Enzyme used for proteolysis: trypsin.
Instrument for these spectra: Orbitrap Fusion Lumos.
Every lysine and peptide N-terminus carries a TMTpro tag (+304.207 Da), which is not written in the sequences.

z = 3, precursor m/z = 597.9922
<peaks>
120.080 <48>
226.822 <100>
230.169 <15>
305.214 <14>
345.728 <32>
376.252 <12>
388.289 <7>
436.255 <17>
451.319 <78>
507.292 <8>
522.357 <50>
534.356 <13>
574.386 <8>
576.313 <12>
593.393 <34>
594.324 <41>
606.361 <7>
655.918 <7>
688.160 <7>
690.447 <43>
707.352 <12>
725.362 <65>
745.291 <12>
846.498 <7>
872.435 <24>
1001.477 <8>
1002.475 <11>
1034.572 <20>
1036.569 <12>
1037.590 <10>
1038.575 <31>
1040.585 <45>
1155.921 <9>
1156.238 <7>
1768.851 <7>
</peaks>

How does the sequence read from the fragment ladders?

Neutral precursor mass: 1790.955 Da, from m/z 597.9922 at charge 3+.

y series, C-terminal end first, starting from the mass of water plus a proton (19.018):
y1 451.319: +432.301 = K(+304.21)
y2 522.357: +71.038 = A
y3 593.393: +71.036 = A
y4 690.447: +97.054 = P
What remains between the final y ion and the whole peptide (MH+)? 1101.52 = an unassigned stretch

Start at 1.007 (a proton) and follow the b series from the N-terminus:
b1 376.252: +375.245 = A with the terminal +304.21
b2 507.292: +131.040 = M
b3 594.324: +87.032 = S
b4 725.362: +131.038 = M
b5 872.435: +147.073 = F
b6 1001.477: +129.042 = E

b 1001.477 plus y 690.447 differs from the neutral mass plus two protons by 101.05 = T

Result: AMSMFETPAAK, 1790.956 Da (calculated).

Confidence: 99%
Fragment annotation:
120.08 imm. F
305.21 whole tag
345.73 y4(2+)
376.25 b1
451.32 y1
507.29 b2
522.36 y2
576.31 b3-H2O
593.39 y3
594.32 b3
690.45 y4
707.35 b4-H2O
725.36 b4
872.44 b5
1001.48 b6